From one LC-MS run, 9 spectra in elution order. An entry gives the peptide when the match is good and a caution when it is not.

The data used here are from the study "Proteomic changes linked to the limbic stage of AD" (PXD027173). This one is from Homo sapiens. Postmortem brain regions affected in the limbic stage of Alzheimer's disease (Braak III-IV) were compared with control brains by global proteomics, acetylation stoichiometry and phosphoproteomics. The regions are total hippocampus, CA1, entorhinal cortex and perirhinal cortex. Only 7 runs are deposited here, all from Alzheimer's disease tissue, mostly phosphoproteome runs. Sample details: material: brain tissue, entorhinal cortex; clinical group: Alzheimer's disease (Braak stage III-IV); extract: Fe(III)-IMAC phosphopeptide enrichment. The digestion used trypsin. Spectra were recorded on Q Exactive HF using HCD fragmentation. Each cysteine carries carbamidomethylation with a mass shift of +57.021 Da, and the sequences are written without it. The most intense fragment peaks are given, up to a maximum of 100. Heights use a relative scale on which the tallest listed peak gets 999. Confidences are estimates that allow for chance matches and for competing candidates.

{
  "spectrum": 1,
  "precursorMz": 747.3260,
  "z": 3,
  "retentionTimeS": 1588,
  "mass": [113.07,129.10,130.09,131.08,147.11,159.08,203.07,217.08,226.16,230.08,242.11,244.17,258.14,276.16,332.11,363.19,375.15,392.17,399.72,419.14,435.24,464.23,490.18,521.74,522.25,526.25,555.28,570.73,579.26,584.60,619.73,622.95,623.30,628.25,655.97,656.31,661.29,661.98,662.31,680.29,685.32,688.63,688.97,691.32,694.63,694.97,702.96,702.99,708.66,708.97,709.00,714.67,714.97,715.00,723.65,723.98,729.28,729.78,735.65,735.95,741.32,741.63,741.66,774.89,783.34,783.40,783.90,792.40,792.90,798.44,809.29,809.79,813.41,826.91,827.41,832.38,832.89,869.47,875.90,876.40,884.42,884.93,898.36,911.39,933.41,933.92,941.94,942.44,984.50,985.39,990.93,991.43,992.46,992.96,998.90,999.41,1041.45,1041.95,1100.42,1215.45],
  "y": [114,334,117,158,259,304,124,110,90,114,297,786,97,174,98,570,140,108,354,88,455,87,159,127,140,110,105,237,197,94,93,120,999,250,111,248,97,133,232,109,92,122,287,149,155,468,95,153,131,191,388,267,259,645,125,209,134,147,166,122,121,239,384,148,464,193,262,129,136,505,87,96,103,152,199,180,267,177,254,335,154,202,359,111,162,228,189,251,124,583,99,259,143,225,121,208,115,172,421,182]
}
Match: ASTDN[+0.9840]SPSS[+79.9663]KAEDAPAKEEPK, very likely
Error: +1.4 ppm
Protein: Neuromodulin (GAP43, P17677)
Ions assigned: 244.17 -> y2+; 715.00 -> parent-H3PO4+++ iso1; 798.44 -> y7+; 435.24 -> y8++; 399.72 -> y7++; 876.40 -> y16++ iso1; 129.10 -> y1-H2O+; 159.08 -> b2+; 242.11 -> b3-H2O+; 714.67 -> parent-H3PO4+++; 832.89 -> y15++ iso1; 783.90 -> y15-H3PO4++ iso1; 147.11 -> y1+; 875.90 -> y16++; 942.44 -> y18-H3PO4++ iso1; 933.92 -> y17++ iso1; 992.96 -> y19-H3PO4++ iso1; 723.98 -> y20+++ iso1; 999.41 -> b19++ iso1; 884.93 -> y17-H3PO4++ iso1; 827.41 -> y16-H3PO4++ iso1; 783.40 -> y15-H3PO4++; 941.94 -> y18-H3PO4++; 832.38 -> y15++; 869.47 -> y8+; 1041.95 -> y19++ iso1; 933.41 -> y17++; 490.18 -> b5+; 131.08 -> a2+; 694.63 -> y19+++; 884.42 -> y17-H3PO4++; 826.91 -> y16-H3PO4++; 992.46 -> y19-H3PO4++; 375.15 -> b4+; 723.65 -> y20+++; 984.50 -> y9+; 998.90 -> b19++; 741.32 -> parent-H2O+++; 130.09 -> y1-NH3+; 1041.45 -> y19++; 555.28 -> internal PAKEE; 990.93 -> y18++; 332.11 -> internal TDN[+0.9840]; 619.73 -> b12-H2O++; 226.16 -> y2-H2O+; 419.14 -> internal STDN[+0.9840]

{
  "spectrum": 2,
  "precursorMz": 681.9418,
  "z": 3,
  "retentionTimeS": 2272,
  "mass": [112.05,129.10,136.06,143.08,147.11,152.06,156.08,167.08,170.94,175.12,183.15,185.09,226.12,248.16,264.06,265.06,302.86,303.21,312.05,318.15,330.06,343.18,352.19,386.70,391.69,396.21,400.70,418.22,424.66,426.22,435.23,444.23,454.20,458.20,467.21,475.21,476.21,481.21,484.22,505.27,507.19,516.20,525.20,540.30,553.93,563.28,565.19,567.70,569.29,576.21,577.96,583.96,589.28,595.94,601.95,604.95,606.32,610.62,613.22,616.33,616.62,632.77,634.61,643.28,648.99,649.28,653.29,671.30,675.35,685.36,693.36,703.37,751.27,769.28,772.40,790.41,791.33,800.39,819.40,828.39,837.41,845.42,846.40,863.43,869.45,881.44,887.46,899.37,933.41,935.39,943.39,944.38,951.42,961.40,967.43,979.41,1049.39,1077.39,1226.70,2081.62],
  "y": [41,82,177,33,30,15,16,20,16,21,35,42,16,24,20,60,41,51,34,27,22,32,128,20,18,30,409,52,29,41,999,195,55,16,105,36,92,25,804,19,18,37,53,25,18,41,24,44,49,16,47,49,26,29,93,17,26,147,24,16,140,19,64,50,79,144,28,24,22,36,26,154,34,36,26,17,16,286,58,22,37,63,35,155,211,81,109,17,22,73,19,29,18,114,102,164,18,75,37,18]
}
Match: T[+79.9663]SSKESS[+79.9663]PIPS[+79.9663]PTSDRK, long shot; TS[+79.9663]SKESS[+79.9663]PIPS[+79.9663]PTSDRK, long shot; T[+79.9663]SSKES[+79.9663]SPIPS[+79.9663]PTSDRK, long shot; TSS[+79.9663]KESS[+79.9663]PIPS[+79.9663]PTSDRK, long shot
Ions assigned, assuming the first: 435.23 -> y8-H3PO4++; 484.22 -> y8++; 869.45 -> y8-H3PO4+; 979.41 -> b9-H3PO4+; 703.37 -> y6+; 649.28 -> parent-H3PO4+++; 352.19 -> y6++; 967.43 -> y8+; 129.10 -> y1-H2O+; 1077.39 -> b9+; 265.06 -> internal S[+79.9663]P; 303.21 -> y2+; 475.21 -> y8-H2O++; 685.36 -> y6-H2O+; 769.28 -> b7-H3PO4+; 343.18 -> y6-H2O++; 147.11 -> y1+; 589.28 -> y10++; 772.40 -> y7-H3PO4+; 606.32 -> y5+; 540.30 -> y10-H3PO4++; 613.22 -> b5+; 386.70 -> y7-H3PO4++; 505.27 -> y4+; 1049.39 -> a9+

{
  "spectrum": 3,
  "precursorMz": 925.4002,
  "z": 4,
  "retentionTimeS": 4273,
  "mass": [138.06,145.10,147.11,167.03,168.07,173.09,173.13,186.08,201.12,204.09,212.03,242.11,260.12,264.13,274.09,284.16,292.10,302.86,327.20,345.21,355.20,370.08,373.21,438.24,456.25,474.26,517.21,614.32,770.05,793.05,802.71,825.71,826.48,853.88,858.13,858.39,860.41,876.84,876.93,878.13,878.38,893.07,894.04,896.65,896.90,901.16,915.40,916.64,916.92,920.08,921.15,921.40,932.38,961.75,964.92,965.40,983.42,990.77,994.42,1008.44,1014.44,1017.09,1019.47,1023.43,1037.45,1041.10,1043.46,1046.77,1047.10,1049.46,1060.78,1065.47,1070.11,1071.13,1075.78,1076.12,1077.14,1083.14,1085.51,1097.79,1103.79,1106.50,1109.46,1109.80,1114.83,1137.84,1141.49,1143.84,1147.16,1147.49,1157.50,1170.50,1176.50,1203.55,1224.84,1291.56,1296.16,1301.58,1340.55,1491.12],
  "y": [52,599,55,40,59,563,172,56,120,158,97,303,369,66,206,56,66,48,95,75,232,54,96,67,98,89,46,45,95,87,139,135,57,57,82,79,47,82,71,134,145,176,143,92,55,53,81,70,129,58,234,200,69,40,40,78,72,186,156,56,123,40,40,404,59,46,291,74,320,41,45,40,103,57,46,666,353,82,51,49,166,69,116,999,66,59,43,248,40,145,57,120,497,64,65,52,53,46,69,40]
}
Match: TASLTSASS[+79.9663]VDGSRPQACTHSESSEGLGQVNHTME, long shot; TASLTSAS[+79.9663]SVDGSRPQACTHSESSEGLGQVNHTME, long shot; TASLTS[+79.9663]ASSVDGSRPQACTHSESSEGLGQVNHTME, long shot; TASLTSASSVDGS[+79.9663]RPQACTHSESSEGLGQVNHTME, long shot
Ions assigned, assuming the first: 145.10 -> a2+; 173.09 -> b2+; 260.12 -> b3+; 242.11 -> b3-H2O+; 921.15 -> parent-NH3++++; 355.20 -> b4-H2O+; 921.40 -> parent-NH3++++ iso1; 1147.49 -> y32+++ iso1; 1109.46 -> y31+++; 456.25 -> b5-H2O+; 373.21 -> b4+; 474.26 -> b5+; 915.40 -> y8+; 858.39 -> y7+; 345.21 -> a4+; 1046.77 -> y29+++; 1291.56 -> y24-NH3++; 1085.51 -> y10+; 1075.78 -> y30+++; 517.21 -> y4+; 1301.58 -> y12+; 614.32 -> b7-H2O+; 1141.49 -> y21-NH3++; 1147.16 -> y32+++

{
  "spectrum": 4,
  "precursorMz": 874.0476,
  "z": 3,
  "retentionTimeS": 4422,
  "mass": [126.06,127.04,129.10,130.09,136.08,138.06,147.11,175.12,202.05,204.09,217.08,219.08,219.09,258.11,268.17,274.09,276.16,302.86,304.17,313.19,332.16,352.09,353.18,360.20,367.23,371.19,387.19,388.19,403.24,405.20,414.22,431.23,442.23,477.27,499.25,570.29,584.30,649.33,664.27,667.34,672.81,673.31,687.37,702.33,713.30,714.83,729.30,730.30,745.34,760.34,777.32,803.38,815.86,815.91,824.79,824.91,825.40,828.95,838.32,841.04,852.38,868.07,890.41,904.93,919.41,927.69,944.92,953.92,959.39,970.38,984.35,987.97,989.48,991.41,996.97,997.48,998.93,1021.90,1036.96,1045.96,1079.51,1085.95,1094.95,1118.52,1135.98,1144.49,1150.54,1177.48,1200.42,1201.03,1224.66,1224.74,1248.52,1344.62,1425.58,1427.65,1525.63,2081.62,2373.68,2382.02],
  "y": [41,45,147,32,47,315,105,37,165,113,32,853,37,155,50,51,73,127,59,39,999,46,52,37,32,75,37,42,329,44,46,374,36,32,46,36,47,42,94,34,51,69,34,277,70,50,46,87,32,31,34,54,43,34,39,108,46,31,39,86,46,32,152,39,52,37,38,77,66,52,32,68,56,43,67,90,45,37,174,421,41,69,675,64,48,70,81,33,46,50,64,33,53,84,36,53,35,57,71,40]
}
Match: AM[+15.9949]IVPSS[+79.9663]PSKT[+79.9663]PEEVSTPAEEEK via the M+1 peak, very likely; AM[+15.9949]IVPSSPS[+79.9663]KT[+79.9663]PEEVSTPAEEEK via the M+1 peak, long shot
Protein: Ankyrin-2 (ANK2, Q01484)
Ions assigned, assuming the first: 332.16 -> b3+; 219.08 -> b2+; 1094.95 -> y19++; 1045.96 -> y19-H3PO4++; 431.23 -> b4+; 403.24 -> a4+; 702.33 -> y6+; 890.41 -> y8+; 129.10 -> y1-H2O+; 147.11 -> y1+; 664.27 -> internal PSS[+79.9663]PSK; 1344.62 -> y12+; 953.92 -> y17-H3PO4++; 276.16 -> y2+; 1144.49 -> y20++; 673.31 -> y12++ iso1; 1085.95 -> y19-H2O++; 1118.52 -> y10+; 304.17 -> a3+; 989.48 -> y9+; 803.38 -> y7+; 1427.65 -> y13-H3PO4+; 919.41 -> y16++; 672.81 -> y12++; 1201.03 -> y21++; 268.17 -> b3-CH4SO+; 1135.98 -> y20-NH3++; 852.38 -> parent-CH4SO+++; 352.09 -> internal PSS[+79.9663]; 998.93 -> b18-H2O++; 405.20 -> y3+; 313.19 -> internal PSK; 360.20 -> internal M[+15.9949]IV; 387.19 -> y3-H2O+; 1525.63 -> y13+; 130.09 -> y1-NH3+; 367.23 -> b4-CH4SO+

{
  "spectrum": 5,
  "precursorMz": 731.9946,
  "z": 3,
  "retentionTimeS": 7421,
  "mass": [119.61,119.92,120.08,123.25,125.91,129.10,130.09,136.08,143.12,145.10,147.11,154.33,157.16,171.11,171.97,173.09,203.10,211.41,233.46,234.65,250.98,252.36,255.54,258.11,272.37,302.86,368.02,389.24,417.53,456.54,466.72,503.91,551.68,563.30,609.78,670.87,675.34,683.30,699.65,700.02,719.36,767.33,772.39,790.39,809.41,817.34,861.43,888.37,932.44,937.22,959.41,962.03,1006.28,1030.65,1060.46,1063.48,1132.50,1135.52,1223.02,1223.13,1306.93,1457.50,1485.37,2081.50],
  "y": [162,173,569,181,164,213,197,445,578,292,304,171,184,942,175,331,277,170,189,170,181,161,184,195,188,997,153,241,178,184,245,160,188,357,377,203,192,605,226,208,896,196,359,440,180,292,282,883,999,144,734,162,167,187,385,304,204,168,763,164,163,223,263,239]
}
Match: VALDFEQEMATAASS[+79.9663]SSLEK, likely; VALDFEQEMATAAS[+79.9663]SSSLEK, long shot
Ions assigned, assuming the first: 932.44 -> b8+; 171.11 -> b2+; 719.36 -> y7-H3PO4+; 888.37 -> y8+; 959.41 -> y9+; 143.12 -> a2+; 120.08 -> imm. F; 790.39 -> y8-H3PO4+; 1060.46 -> y10+; 563.30 -> y5+; 173.09 -> internal AT; 1063.48 -> b9+; 147.11 -> y1+; 817.34 -> y7+; 145.10 -> internal AT-CO; 861.43 -> y9-H3PO4+; 389.24 -> y3+; 129.10 -> y1-H2O+; 130.09 -> y1-NH3+; 258.11 -> internal EQ; 675.34 -> b6+

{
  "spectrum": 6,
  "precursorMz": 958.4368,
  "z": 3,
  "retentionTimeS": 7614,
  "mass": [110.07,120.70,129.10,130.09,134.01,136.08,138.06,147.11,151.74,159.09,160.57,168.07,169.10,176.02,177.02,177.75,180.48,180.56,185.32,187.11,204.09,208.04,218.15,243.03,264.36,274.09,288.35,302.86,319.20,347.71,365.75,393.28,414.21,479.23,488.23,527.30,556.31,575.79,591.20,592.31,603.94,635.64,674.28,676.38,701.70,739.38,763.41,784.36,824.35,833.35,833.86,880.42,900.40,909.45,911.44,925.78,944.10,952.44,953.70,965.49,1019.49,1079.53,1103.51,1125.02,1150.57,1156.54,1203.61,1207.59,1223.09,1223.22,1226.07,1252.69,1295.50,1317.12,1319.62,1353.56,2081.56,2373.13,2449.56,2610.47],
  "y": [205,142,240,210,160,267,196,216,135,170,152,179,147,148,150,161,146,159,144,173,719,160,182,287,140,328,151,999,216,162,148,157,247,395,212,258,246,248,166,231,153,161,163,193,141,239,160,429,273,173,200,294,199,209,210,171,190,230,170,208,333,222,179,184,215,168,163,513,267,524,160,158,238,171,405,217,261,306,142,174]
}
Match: HTGPGILSMANAGPNT[+79.9663]N[+0.9840]GSQFFICTAK via the M+1 peak, likely; HTGPGILSMANAGPN[+0.9840]T[+79.9663]NGSQFFICTAK via the M+1 peak, long shot; HTGPGILSMANAGPNT[+79.9663]NGSQ[+0.9840]FFICTAK via the M+1 peak, long shot
Protein: Peptidyl-prolyl cis-trans isomerase A (PPIA, P62937)
Ions assigned, assuming the first: 1207.59 -> b13+; 784.36 -> y14-H3PO4++; 479.23 -> y4+; 824.35 -> y14-H2O++; 575.79 -> b12++; 129.10 -> y1-H2O+; 739.38 -> y6+; 592.31 -> y5+; 1079.53 -> b11+; 147.11 -> y1+; 319.20 -> y3+; 1150.57 -> b12+; 130.09 -> y1-NH3+; 965.49 -> b10+; 110.07 -> imm. H; 833.86 -> y14++ iso1; 676.38 -> b7+; 218.15 -> y2+; 833.35 -> y14++; 763.41 -> b8+

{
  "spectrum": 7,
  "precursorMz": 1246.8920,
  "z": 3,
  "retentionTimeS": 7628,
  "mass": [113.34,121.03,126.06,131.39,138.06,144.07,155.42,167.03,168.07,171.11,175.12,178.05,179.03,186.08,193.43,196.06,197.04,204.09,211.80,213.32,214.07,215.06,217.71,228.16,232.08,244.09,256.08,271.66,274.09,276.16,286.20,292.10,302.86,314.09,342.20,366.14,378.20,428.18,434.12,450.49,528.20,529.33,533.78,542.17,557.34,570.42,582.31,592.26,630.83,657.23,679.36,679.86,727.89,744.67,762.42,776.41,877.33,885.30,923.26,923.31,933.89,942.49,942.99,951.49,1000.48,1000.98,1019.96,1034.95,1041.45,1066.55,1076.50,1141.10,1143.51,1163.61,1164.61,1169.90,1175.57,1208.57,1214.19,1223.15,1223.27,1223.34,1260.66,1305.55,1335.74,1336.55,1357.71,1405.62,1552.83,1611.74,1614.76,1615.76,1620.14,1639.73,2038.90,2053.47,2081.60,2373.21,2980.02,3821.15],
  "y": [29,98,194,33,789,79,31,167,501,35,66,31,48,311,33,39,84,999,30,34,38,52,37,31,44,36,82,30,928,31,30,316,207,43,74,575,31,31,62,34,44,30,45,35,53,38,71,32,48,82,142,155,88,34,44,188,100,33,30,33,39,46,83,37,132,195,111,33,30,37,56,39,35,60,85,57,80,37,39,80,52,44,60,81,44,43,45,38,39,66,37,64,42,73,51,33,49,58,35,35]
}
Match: TLGS[+79.9663]QSFNTSDSAM[+15.9949]LTPPSS[+79.9663]PPPPPPPGEEPATLR via the M+2 peak, long shot; T[+79.9663]LGSQSFNTSDSAM[+15.9949]LTPPSS[+79.9663]PPPPPPPGEEPATLR via the M+2 peak, long shot; TLGSQS[+79.9663]FNTSDSAM[+15.9949]LTPPSS[+79.9663]PPPPPPPGEEPATLR via the M+2 peak, long shot; TLGS[+79.9663]QSFNTSDSAM[+15.9949]LTPPS[+79.9663]SPPPPPPPGEEPATLR via the M+2 peak, long shot
Ions assigned, assuming the first: 1000.98 -> y19++ iso1; 776.41 -> y15++; 679.86 -> y13++ iso1; 679.36 -> y13++; 1000.48 -> y19++; 727.89 -> y14++; 1164.61 -> y11+ iso1; 1639.73 -> b16-H3PO4+; 582.31 -> y11++; 175.12 -> y1+; 1163.61 -> y11+; 1260.66 -> y12+; 557.34 -> y5+; 630.83 -> y12++; 1357.71 -> y13+; 533.78 -> y10++; 951.49 -> y9-H2O+; 1066.55 -> y10+

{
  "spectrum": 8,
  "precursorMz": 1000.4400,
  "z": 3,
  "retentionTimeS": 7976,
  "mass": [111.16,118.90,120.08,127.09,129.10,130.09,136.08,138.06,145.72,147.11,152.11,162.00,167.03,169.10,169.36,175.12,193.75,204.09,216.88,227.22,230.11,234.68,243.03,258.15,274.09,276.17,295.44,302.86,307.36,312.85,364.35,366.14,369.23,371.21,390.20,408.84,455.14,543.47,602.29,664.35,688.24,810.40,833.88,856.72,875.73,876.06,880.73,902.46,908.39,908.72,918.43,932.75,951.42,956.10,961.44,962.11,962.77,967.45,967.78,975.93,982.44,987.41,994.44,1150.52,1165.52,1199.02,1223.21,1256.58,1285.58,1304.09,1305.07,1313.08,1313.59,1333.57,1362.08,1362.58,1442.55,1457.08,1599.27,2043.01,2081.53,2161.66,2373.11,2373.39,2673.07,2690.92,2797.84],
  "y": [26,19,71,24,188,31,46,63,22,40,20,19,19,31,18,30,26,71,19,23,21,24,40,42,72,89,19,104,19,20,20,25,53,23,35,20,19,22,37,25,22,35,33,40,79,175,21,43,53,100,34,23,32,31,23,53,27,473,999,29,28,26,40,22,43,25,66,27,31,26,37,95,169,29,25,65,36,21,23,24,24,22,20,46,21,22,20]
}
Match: FKGPGDTSNFDDYEEEEIRVS[+79.9663]INEK via the M+1 peak, very likely
Protein: cAMP-dependent protein kinase catalytic subunit alpha (PRKACA, P17612)
Ions assigned: 967.78 -> parent-H3PO4+++ iso1; 967.45 -> parent-H3PO4+++; 129.10 -> y1-H2O+; 1313.59 -> b23-H3PO4++ iso1; 1313.08 -> b23-H3PO4++; 276.17 -> b2+; 120.08 -> imm. F; 1362.58 -> b23++ iso1; 908.39 -> y14-NH3++; 136.08 -> imm. Y; 258.15 -> y2-H2O+; 994.44 -> parent-NH3+++; 147.11 -> y1+; 602.29 -> b6+; 810.40 -> y13-H3PO4++; 390.20 -> y3+; 130.09 -> y1-NH3+; 1333.57 -> y22++; 1362.08 -> b23++; 1199.02 -> y19++; 664.35 -> y11-H3PO4++

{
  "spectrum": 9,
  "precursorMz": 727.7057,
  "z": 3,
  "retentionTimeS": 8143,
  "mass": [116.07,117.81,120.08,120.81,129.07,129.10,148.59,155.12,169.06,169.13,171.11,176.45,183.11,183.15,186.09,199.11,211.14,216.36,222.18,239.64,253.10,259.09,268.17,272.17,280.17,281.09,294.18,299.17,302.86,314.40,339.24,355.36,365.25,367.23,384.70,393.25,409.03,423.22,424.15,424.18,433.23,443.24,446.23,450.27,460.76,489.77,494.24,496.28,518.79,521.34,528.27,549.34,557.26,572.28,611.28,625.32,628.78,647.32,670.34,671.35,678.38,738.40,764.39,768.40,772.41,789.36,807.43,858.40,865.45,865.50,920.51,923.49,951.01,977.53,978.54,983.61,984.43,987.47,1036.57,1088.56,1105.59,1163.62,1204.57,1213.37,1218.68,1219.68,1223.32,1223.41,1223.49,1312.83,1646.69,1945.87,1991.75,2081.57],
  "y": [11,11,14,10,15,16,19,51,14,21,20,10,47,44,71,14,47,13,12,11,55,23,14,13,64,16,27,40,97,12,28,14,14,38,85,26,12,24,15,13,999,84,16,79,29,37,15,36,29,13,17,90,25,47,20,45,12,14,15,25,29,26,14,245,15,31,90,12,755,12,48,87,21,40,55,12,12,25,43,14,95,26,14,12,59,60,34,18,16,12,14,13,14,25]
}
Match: S[+79.9663]LPLGVEELGQLPPVEGPGGR, near certain
Error: +3.4 ppm
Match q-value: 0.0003
Protein: Regulator of G-protein signaling 14 (RGS14, O43566)
Ions assigned: 433.23 -> y9++; 865.45 -> y9+; 768.40 -> y8+; 1105.59 -> b11-H3PO4+; 549.34 -> b6-H3PO4+; 807.43 -> b8-H3PO4+; 384.70 -> y8++; 443.24 -> y5+; 450.27 -> b5-H3PO4+; 186.09 -> internal GQ; 280.17 -> b3-H3PO4+; 1219.68 -> b12-H3PO4+ iso1; 1218.68 -> b12-H3PO4+; 253.10 -> a2+; 978.54 -> y10+; 920.51 -> b9-H3PO4+; 183.11 -> b2-H3PO4+; 211.14 -> internal LP; 572.28 -> y6+; 625.32 -> internal PLGVEE; 183.15 -> internal LP-CO; 299.17 -> internal LGQ; 977.53 -> b10-H3PO4+; 367.23 -> internal PLGV; 489.77 -> y10++; 496.28 -> internal PLGVE; 678.38 -> b7-H3PO4+; 294.18 -> internal PPV; 1163.62 -> y12+; 393.25 -> b4-H3PO4+; 671.35 -> y7+; 423.22 -> internal PPVE; 259.09 -> internal EE; 951.01 -> y19++; 171.11 -> internal LG; 281.09 -> b2+; 647.32 -> b6+; 268.17 -> internal PLG